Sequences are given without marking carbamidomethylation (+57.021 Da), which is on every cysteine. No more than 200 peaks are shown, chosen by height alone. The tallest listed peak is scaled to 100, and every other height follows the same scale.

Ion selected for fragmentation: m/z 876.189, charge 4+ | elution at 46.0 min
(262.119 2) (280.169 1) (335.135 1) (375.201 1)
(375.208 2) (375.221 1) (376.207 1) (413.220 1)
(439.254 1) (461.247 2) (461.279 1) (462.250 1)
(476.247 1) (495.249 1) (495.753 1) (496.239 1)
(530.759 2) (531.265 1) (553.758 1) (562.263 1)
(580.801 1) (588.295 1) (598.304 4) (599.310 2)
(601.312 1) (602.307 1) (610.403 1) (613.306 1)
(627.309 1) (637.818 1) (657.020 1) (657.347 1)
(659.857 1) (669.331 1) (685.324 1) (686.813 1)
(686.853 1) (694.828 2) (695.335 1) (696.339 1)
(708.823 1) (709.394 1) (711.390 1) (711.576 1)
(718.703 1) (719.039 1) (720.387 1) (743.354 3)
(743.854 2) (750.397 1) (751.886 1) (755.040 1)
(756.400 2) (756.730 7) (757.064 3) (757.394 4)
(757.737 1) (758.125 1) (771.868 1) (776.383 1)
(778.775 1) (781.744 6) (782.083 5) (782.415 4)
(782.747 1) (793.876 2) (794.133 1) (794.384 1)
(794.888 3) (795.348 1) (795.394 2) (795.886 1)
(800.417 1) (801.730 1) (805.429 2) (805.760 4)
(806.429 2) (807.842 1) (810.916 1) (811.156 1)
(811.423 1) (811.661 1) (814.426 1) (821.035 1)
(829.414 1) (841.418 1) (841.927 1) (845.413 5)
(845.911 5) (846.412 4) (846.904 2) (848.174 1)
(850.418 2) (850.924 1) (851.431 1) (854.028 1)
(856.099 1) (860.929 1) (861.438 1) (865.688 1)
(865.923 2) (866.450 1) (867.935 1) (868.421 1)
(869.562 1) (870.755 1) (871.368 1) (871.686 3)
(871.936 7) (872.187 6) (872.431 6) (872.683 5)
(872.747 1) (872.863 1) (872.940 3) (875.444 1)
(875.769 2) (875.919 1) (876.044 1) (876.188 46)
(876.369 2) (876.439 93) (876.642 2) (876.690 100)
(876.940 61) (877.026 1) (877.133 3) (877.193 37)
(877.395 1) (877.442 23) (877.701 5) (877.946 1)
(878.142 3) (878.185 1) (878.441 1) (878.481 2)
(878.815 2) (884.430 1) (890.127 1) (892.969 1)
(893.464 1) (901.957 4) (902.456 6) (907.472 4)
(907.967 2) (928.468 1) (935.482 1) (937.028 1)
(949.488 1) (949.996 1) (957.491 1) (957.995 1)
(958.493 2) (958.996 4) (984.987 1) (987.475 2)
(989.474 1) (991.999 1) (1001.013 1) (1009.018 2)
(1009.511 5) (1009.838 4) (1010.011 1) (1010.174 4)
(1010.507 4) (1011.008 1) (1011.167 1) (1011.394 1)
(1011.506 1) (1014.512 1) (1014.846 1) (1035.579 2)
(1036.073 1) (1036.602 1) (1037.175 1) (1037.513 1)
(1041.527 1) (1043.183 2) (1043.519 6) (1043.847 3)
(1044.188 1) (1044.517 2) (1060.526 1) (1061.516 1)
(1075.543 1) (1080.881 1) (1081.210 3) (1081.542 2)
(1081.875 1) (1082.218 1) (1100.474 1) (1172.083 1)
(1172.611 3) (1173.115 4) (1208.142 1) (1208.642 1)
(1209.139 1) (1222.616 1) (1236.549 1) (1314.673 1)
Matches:
#1 NFITPFDREDIHTLITSIDNVADYLHGAASR: 99%
Formula: C155H237N43O50 | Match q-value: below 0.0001
Peak identities: 461.247 [y5+] | 598.304 [y6+] | 711.390 [y7+] | 989.474 [y9+] | 495.249 [y9++] | 1060.526 [y10+] | 530.759 [y10++] | 694.828 [y13++] | 794.888 [y15++] | 845.413 [y16++] | 901.957 [y17++] | 958.493 [y18++] | 1009.018 [y19++] | 718.703 [y20+++] | 756.400 [y21+++] | 1009.511 [y27+++] | 1043.183 [y28+++] | 810.916 [y29++++] | 262.119 [b2+] | 375.201 [b3+] | 476.247 [b4+] | 743.354 [b12++] | 793.876 [b13++] | 850.418 [b14++] | 957.491 [b16++] | 1001.013 [b17++] | 1172.083 [b20++] | 1314.673 [b23++] | 1014.512 [b26+++] | 1080.881 [b29+++] | 949.488 [y18-H2O++] | 841.418 [b14-H2O++] | 841.927 [b14-NH3++] | 991.999 [b17-H2O++] | 871.686 [p-H2O++++] | 871.936 [p-NH3++++] | 876.188 [p++++] | 462.250 [y5+ isotope] | 495.753 [y9++ isotope] | 531.265 [y10++ isotope] | 599.310 [y6+ isotope] | 695.335 [y13++ isotope] | 719.039 [y20+++ isotope] | 743.854 [b12++ isotope] | 794.384 [b13++ isotope] | 795.394 [y15++ isotope] | 845.911 [y16++ isotope] | 846.412 [y16++ 2nd isotope] | 850.924 [b14++ isotope] | 851.431 [b14++ 2nd isotope] | 872.187 [p-NH3++++ isotope] | 872.431 [p-NH3++++ 2nd isotope] | 872.683 [p-NH3++++ 3rd isotope] | 876.439 [p++++ isotope] | 876.690 [p++++ 2nd isotope] | 876.940 [p++++ 3rd isotope] | 902.456 [y17++ isotope] | 949.996 [y18-H2O++ isotope] | 957.995 [b16++ isotope] | 1009.838 [y27+++ isotope] | 1010.174 [y27+++ 2nd isotope] | 1010.507 [y27+++ 3rd isotope] | 1014.846 [b26+++ isotope] | 1043.519 [y28+++ isotope] | 1043.847 [y28+++ 2nd isotope] | 1044.188 [y28+++ 3rd isotope] | 1081.210 [b29+++ isotope] | 1081.542 [b29+++ 2nd isotope] | 1081.875 [b29+++ 3rd isotope]

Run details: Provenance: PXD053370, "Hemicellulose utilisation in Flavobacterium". The sample derives from Flavobacterium sp. F52. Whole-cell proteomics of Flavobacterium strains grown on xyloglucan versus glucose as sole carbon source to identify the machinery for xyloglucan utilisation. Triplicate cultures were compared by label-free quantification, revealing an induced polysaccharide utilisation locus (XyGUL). Experimental condition: strain: DSM2064 (UW101); material: whole cells; medium: minimal A medium with xyloglucan. The peptides come from proteins digested with trypsin. Tandem mass spectra were obtained on Orbitrap Fusion.